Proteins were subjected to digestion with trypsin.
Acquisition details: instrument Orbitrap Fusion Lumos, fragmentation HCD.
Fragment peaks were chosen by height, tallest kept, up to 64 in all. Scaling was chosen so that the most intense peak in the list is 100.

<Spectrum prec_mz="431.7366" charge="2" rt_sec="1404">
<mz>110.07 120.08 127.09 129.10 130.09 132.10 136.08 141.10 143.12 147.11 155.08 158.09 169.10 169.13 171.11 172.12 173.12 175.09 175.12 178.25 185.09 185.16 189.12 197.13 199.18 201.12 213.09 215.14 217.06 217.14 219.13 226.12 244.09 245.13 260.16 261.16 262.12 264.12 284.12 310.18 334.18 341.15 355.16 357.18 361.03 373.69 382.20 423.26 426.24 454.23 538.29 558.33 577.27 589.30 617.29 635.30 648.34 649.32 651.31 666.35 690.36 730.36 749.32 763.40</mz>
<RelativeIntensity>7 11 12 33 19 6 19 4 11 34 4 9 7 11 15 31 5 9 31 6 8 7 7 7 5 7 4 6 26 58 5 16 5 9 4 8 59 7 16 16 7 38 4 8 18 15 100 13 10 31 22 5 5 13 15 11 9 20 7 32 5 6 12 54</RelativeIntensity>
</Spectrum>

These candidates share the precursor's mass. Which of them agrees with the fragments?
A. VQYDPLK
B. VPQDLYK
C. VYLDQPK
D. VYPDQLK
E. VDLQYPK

Answer: B, VPQDLYK. Looking at matched b and y ions, we get 3 for A, 8 for B, 3 for C, 3 for D and 3 for E.

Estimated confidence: 99%
What each peak is: 147.11 is y1; 310.18 is y2; 423.26 is y3; 538.29 is y4; 666.35 is y5; 763.40 is y6; 382.20 is y6++; 197.13 is b2; 129.10 is y1-H2O; 130.09 is y1-NH3; 648.34 is y5-H2O; 649.32 is y5-NH3; 373.69 is y6-NH3++; 169.13 is a2; 341.15 is internal PQD; 357.18 is internal QDL; 454.23 is internal PQDL; 136.08 is imm Y